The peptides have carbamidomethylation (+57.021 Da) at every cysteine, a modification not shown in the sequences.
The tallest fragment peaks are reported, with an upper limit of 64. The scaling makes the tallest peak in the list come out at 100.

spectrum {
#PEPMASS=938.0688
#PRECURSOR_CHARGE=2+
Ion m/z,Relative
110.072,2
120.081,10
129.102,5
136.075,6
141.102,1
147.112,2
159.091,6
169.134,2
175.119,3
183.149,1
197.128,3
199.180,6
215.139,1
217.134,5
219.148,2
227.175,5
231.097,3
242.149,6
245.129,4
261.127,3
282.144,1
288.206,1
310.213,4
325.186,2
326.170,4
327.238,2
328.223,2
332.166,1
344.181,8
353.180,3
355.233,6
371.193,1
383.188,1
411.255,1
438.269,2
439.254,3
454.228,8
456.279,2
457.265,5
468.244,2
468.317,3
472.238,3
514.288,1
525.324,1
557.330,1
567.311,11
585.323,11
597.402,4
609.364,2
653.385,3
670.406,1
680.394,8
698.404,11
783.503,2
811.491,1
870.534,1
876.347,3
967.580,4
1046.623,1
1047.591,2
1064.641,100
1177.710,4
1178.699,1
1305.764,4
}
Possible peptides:
1. IITELGALPPSSVPVIIR [0.99]
Mods: none
Molecular formula: C87H151N21O24
Calculated monoisotopic mass: 1874.1241 Da
Error: -0.6 ppm
Share of listed intensity explained: 69%
Cleavages seen: 12 of 17
Observed mass: 1874.123 Da
Order not fixed by the main ion series: G6-A7, S12-V13, P14-I16
Ions assigned:
  175.119 y1
  288.206 y2
  597.402 y5
  783.503 y7
  870.534 y8
  967.580 y9
  1064.641 y10
  1177.710 y11
  1305.764 y13
  653.385 y13++
  227.175 b2
  328.223 b3
  457.265 b4
  698.404 b7
  811.491 b8
  1046.623 y10-H2O
  310.213 b3-H2O
  439.254 b4-H2O
  609.364 b6-H2O
  680.394 b7-H2O
  199.180 a2
  670.406 a7
  169.134 VP-CO internal
  197.128 VP internal
  215.139 IT internal
  231.097 TE internal
  242.149 LGA internal
  282.144 PPS internal
  326.170 ITE-H2O internal
  344.181 ITE internal
  355.233 LGAL internal
  468.244 PPSSV internal
  567.311 PSSVPV internal

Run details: The proteins were cleaved with trypsin. Spectra from Q Exactive. The software merged each recognised isotope cluster into one peak at charge 1.